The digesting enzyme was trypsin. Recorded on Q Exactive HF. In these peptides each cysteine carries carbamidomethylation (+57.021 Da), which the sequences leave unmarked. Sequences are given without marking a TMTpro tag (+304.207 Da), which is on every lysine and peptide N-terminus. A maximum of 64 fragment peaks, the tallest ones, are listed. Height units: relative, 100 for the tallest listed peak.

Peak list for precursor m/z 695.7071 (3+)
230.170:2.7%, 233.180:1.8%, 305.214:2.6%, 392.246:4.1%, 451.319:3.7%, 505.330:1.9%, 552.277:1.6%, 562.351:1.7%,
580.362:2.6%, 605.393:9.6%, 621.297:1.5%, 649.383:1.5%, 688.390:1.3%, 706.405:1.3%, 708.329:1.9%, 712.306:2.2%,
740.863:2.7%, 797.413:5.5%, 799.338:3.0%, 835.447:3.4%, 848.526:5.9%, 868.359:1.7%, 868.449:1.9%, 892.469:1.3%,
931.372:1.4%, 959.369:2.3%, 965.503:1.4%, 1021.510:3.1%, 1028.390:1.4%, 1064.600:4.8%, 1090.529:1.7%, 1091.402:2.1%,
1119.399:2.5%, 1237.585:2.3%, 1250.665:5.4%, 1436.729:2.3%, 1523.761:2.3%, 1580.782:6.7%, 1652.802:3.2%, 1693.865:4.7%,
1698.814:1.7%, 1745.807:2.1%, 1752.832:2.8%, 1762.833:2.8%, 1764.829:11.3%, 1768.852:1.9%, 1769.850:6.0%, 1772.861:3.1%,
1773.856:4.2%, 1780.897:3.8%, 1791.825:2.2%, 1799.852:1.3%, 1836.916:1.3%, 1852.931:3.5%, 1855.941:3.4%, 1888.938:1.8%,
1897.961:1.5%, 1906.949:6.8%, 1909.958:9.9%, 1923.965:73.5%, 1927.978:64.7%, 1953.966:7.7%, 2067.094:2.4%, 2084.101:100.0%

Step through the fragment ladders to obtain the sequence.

Precursor record: m/z 695.7071 | charge 3+ | neutral mass 2084.099 Da.

y ions read from the C-terminal end; the starting point is water plus a proton (19.018):
y1 451.319: +432.301 = K(+304.21)
y3 605.393: +154.074 = a gap that fits G + P (order open)
y5 848.526: +243.133 = a gap that fits R + S (order open)
y7 1064.600: +216.074 = a gap that fits D + T, or E + S (order open)
y(n) 1250.665: +186.065 = a gap that fits W, or A + D, or E + G (order open)
y(n) 1436.729: +186.064 = a gap that fits W, or A + D, or E + G (order open)
y(n) 1523.761: +87.032 = S
y(n) 1580.782: +57.021 = G
y(n) 1693.865: +113.083 = L/I
Difference between MH+ and the last y ion: 391.24 = S with the terminal +304.21

b ladder, read from the N-terminal end, beginning with a proton (1.007):
b1 392.246: +391.239 = S with the terminal +304.21
b2 505.330: +113.084 = L/I
b3 562.351: +57.021 = G
b4 649.383: +87.032 = S
b5 706.405: +57.022 = G
b6 835.447: +129.042 = E
b7 892.469: +57.022 = G
b8 1021.510: +129.041 = E
b10 1237.585: +216.075 = a gap that fits D + T, or E + S (order open)

Result: SLGSGEGE<216.075><243.133><154.074>K, incomplete where a mass is shown. L stands for leucine or isoleucine, which have the same mass.

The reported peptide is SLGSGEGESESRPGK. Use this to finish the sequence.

216.075 Da is SE, whose residues add up to 216.075.
243.133 Da is SR, whose residues add up to 243.133.
154.074 Da is PG, whose residues add up to 154.074.
Peptide mass: 2084.100 Da (calculated).

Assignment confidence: 99%
Interpreted peaks:
  305.214 cleaved tag
  392.246 b1
  451.319 y1
  505.330 b2
  562.351 b3
  605.393 y3
  649.383 b4
  688.390 b5-H2O
  706.405 b5
  740.863 b12²⁺
  835.447 b6
  848.526 y5
  892.469 b7
  1021.510 b8
  1064.600 y7
  1090.529 b9-H2O
  1237.585 b10
  1250.665 y9
  1436.729 y11
  1523.761 y12
  1580.782 y13
  1693.865 y14